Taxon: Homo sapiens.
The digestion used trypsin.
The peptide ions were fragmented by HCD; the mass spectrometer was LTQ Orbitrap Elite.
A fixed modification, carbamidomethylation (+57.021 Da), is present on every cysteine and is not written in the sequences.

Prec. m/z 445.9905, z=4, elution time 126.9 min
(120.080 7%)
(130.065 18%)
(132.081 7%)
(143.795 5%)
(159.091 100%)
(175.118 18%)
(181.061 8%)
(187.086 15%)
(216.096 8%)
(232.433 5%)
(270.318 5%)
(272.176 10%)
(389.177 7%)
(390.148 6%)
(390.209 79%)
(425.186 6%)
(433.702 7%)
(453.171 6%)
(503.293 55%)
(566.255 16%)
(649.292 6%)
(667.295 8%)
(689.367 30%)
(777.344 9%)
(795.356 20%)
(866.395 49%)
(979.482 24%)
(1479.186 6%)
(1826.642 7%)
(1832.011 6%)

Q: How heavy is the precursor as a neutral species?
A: 1779.933 Da, from (m/z − 1.00728) × 4.

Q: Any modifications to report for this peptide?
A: None.

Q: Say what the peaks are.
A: 175.118 [y1] | 390.209 [y3] | 503.293 [y4] | 689.367 [y5] | 453.171 [b4] | 566.255 [b5] | 667.295 [b6] | 795.356 [b7] | 866.395 [b8] | 433.702 [b8^2+] | 979.482 [b9] | 649.292 [b6-H2O] | 777.344 [b7-H2O] | 389.177 [b7-H2O^2+] | 425.186 [b8-NH3^2+] | 216.096 [int SQ] | 159.091 [imm. W]

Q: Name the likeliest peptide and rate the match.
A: DEAHITQALIWLSQR
Posterior probability: 99%